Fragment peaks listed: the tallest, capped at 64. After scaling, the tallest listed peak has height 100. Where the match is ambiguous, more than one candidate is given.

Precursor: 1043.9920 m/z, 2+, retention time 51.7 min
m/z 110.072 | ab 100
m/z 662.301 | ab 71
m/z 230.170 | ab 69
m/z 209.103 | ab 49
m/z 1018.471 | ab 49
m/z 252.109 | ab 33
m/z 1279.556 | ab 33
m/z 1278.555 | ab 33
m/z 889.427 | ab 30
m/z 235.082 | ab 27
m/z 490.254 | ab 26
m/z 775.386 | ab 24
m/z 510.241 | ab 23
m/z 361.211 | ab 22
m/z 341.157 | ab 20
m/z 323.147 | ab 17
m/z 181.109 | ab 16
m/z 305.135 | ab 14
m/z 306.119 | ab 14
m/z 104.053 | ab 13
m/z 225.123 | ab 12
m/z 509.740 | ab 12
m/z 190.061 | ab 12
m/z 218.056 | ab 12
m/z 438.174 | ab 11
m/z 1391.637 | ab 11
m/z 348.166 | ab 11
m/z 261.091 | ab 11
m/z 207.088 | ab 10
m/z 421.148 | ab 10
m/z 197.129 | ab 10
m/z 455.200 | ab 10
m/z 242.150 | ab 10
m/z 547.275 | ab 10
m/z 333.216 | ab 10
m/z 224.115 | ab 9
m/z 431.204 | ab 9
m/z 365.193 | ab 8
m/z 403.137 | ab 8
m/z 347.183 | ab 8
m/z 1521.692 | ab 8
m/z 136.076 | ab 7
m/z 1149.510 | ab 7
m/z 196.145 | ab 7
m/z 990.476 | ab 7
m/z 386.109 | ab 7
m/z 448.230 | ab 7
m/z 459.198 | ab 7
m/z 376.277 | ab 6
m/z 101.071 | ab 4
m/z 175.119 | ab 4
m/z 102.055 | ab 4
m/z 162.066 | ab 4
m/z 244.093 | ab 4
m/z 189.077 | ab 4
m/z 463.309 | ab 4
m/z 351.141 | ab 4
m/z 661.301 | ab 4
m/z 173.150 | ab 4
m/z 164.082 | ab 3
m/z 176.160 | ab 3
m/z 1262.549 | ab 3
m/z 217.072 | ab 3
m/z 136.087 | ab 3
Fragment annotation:
y3+	341.157
y4+	455.200
b1+	361.211
b2+	490.254
b3+	547.275
b4+	662.301
b5+	775.386
b6+	889.427
b7+	1018.471
b8+	1149.510
b9+	1278.555
b10+	1391.637
y3-H2O+	323.147
y4-NH3+	438.174
a1+	333.216
a7+	990.476
int HA-CO	181.109
int HA	209.103
int NH-CO	224.115
int IQ	242.150
int NE	244.093
int NH	252.109
int EM	261.091
int LNH	365.193
Imm-Q	101.071
Imm-E	102.055
Imm-M	104.053
Imm-H	110.072
whole tag	230.170
b9+ iso1	1279.556
Peptide call: [+229.1629]-MEGDLNEMEIQLNHAN (prob. 99%)
Modifications: a TMT 6/10/11-plex tag on the N-terminus; Molecular formula: C83[13C]4H140N23[15N]O31S2; Theoretical neutral mass: 2085.9662 Da; Share of listed intensity explained: 72%; Observed mass: 2085.969 Da; Residues whose order the peaks leave open: Q11-L12, H14-N16

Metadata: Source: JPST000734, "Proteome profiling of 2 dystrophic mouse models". The biological source of the sample is Mus musculus. Sample conditions: strain: C57BL/6 background; material: tibialis anterior muscle; health: mixed: healthy and Duchenne muscular dystrophy models; multiplexed genotypes: wild type, mdx, mdx52 (3 mice each); fraction: IEF fraction 13. Proteins were cut into peptides with trypsin. Measured on Q Exactive (HCD).